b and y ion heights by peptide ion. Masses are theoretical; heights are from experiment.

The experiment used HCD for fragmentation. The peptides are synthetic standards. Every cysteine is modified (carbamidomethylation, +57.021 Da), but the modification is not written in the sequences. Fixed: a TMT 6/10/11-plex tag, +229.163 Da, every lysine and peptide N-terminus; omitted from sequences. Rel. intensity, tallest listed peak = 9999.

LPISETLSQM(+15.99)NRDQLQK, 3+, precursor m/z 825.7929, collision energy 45
<peaks>
343.254[9999] [b1]
376.276[6498] [y1]
440.307[1000] [b2]
504.334[2900] [y2]
508.806[300] [y6++]
553.391[1500] [b3]
565.828[900] [y7++]
617.418[1500] [y3]
640.423[900] [b4]
745.477[1600] [y4]
769.466[1700] [b5]
860.504[1200] [y5]
870.513[1800] [b6]
929.980[600] [b14++]
983.597[400] [b7]
1070.630[600] [b8]
1130.648[300] [y7]
</peaks>

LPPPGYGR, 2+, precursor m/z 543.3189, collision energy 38
<peaks>
175.119[1300] [y1]
232.140[300] [y2]
275.143[400] [y5++]
323.669[1700] [y6++]
343.254[8598] [b1]
372.195[1200] [y7++]
395.204[100] [y3]
440.307[700] [b2]
452.225[300] [y4]
549.278[1600] [y5]
646.331[1600] [y6]
691.434[600] [b5]
743.383[9999] [y7]
911.519[200] [b7]
</peaks>

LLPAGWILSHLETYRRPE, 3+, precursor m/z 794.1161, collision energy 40
<peaks>
245.113[1200] [y2]
343.254[9999] [b1]
401.214[2300] [y3]
456.338[9198] [b2]
600.810[900] [y9++]
624.428[1500] [b4]
644.326[1000] [y10++]
681.450[7099] [b5]
821.426[1899] [y6]
867.529[6098] [b6]
878.960[1100] [y14++]
950.469[800] [y7]
963.005[6098] [y16++]
980.613[1700] [b7]
1019.547[1400] [y17++]
1180.729[1200] [b9]
1287.644[900] [y10]
1400.728[1000] [y11]
</peaks>

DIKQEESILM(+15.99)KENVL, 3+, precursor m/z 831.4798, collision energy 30
<peaks>
345.197[2630] [b1]
408.273[1052] [b3++]
472.302[2105] [b4++]
536.824[4210] [b5++]
601.345[6840] [b6++]
644.861[7890] [b7++]
701.403[9999] [b8++]
757.945[6315] [b9++]
978.549[1579] [y6]
1074.621[1052] [y14++]
1091.633[2105] [y7]
</peaks>

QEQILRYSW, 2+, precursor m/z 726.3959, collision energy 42
<peaks>
205.097[1999] [y1]
292.129[1400] [y2]
358.229[3401] [b1]
455.193[200] [y3]
487.271[4399] [b2]
499.303[1400] [b6++]
580.835[200] [b7++]
611.294[500] [y4]
615.330[9999] [b3]
624.351[400] [b8++]
724.378[700] [y5]
728.414[4899] [b4]
837.462[500] [y6]
841.498[1899] [b5]
965.520[900] [y7]
1094.563[900] [y8]
</peaks>

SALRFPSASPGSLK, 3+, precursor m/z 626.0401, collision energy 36
<peaks>
317.202[1100] [b1]
329.216[4399] [b4++]
365.737[4399] [y5++]
376.276[5400] [y1]
388.239[1400] [b2]
402.750[1100] [b5++]
409.253[700] [y6++]
451.276[200] [b6++]
489.360[2199] [y2]
494.793[900] [b7++]
501.323[1600] [b3]
530.311[1200] [b8++]
536.814[400] [y9++]
573.827[3601] [b9++]
576.392[2199] [y3]
622.353[500] [b10++]
633.413[4799] [y4]
650.864[700] [b11++]
657.424[700] [b4]
688.398[300] [y11++]
694.380[1899] [b12++]
730.466[9999] [y5]
744.940[600] [y12++]
750.922[1100] [b13++]
780.459[800] [y13++]
804.493[400] [b5]
817.498[2500] [y6]
888.535[1300] [y7]
975.567[1200] [y8]
988.578[300] [b7]
1059.615[600] [b8]
1072.620[2300] [y9]
1146.647[2199] [b9]
1219.688[900] [y10]
1300.721[400] [b11]
1387.753[300] [b12]
1500.837[400] [b13]
</peaks>